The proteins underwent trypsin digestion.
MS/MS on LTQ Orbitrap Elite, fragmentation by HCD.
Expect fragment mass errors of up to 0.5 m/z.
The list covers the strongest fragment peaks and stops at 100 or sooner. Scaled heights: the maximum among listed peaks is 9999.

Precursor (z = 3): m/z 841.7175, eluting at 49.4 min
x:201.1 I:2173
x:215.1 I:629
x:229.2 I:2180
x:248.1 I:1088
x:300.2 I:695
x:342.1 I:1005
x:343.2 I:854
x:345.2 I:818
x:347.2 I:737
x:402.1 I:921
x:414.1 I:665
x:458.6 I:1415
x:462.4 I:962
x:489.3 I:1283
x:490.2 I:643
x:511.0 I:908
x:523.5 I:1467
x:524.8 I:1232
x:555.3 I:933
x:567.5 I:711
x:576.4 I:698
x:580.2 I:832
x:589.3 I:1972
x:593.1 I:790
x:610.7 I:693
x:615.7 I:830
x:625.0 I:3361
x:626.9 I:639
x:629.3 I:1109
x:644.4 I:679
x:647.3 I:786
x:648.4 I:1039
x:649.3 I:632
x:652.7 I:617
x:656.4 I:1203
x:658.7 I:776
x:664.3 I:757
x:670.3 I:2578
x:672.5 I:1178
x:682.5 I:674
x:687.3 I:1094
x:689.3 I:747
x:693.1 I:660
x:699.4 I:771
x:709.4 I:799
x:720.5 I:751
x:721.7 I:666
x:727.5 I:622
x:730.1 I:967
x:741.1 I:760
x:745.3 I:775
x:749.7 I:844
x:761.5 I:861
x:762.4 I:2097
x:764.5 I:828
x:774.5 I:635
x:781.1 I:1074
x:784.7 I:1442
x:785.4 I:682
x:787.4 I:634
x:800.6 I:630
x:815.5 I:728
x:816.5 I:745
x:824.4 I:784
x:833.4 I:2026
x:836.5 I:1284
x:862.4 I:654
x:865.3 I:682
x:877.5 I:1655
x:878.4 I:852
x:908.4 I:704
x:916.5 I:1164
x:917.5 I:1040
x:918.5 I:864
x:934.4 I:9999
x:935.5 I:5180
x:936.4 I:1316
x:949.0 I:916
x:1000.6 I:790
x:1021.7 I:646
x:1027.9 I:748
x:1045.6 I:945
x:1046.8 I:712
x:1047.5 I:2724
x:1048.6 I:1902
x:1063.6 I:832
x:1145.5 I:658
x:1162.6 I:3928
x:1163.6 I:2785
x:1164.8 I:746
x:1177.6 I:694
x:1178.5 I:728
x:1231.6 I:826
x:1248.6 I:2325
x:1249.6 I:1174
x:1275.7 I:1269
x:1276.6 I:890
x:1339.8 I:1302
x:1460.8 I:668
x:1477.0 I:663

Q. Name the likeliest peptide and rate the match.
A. DLLM(ox)SADATENALDIGDNGEDVTK [0.99]

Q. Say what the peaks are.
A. 201.1 a2 | 229.2 b2 | 248.1 y2 | 342.1 b3 | 347.2 y3 | 462.4 y4 | 489.3 b4 | 576.4 b5 | 625.0 b12^2 | 629.3 b6-18 or y12-18^2 | 647.3 b6 | 648.4 y6 | 672.5 b13-18^2 | 762.4 y7 or b7 | 833.4 b8 | 877.5 y8 | 878.4 y8 13C | 916.5 b9-18 or y9-18 | 934.4 y9 or b9 | 1045.6 b10-18 | 1047.5 y10 | 1048.6 y10 13C | 1063.6 b10 | 1145.5 y11-17 | 1162.6 y11 | 1163.6 y11 13C | 1177.6 b11 | 1231.6 b12-17 | 1248.6 b12 | 1249.6 b12 13C | 1275.7 y12 | 1276.6 y12 13C | 1460.8 y14

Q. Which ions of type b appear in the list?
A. b2, b3, b4, b5, b6, b8, b10, b11 and b12.

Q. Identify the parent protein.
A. Peptidoglycan-binding domain 1 protein (Ccel_2188, B8I4M6, Ruminiclostridium cellulolyticum), residues 308 to 331.

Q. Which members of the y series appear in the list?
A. y2, y3, y4, y6, y8, y10, y11, y12 and y14.